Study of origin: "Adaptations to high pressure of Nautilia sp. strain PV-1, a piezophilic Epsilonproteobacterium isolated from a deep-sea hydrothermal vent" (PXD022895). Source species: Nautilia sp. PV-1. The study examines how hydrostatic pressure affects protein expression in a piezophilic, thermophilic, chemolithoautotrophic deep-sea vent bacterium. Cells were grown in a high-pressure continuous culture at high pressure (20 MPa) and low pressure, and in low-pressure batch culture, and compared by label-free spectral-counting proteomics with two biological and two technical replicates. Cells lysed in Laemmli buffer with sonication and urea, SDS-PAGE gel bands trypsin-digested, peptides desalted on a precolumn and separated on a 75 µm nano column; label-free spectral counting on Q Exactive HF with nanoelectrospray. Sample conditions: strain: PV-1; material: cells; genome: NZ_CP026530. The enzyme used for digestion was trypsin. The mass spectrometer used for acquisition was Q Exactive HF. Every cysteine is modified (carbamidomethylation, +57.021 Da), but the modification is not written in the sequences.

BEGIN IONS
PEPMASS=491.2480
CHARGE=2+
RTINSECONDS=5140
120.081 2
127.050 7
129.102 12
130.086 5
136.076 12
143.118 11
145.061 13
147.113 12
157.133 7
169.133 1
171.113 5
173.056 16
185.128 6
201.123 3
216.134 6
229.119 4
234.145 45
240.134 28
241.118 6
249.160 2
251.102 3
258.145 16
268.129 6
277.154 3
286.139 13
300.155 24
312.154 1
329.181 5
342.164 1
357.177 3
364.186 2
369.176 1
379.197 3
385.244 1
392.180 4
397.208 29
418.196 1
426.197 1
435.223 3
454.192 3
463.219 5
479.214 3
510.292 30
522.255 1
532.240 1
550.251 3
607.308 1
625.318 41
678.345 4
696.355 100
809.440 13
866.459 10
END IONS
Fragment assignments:
- 696.355: y6
- 234.145: y2
- 625.318: y5
- 510.292: y4
- 397.208: y3
- 300.155: internal LAD
- 173.056: b2
- 258.145: a3
- 145.061: a2
- 286.139: b3
- 809.440: y7
- 129.102: y1-H2O
- 136.076: imm Y
- 147.113: y1
- 143.118: internal GL-CO
- 866.459: y8
- 157.133: internal LA-CO
- 216.134: y2-H2O
- 185.128: internal LA
- 268.129: b3-H2O
- 130.086: y1-NH3
- 171.113: internal GL
- 329.181: a4
- 463.219: internal ADLY
- 229.119: internal DL
- 392.180: internal DLY
- 678.345: y6-H2O
- 251.102: internal YS
- 479.214: internal DLYS
- 454.192: b5-H2O
- 201.123: internal DL-CO
- 277.154: internal LY
- 357.177: b4
- 379.197: y3-H2O
- 364.186: internal LYS
- 249.160: internal LY-CO
- 607.308: y5-H2O
Top candidate: N(deam)GLADLYSK (confidence 0.99)
Calculated monoisotopic mass: 980.4815 Da; Explained intensity: 89%; Backbone bonds with an ion: 8 of 8; Source protein: Isocitrate dehydrogenase [NADP] (NAMH_1235, B9L5J0); Protein positions: 294-302; Order not fixed by the main ion series: none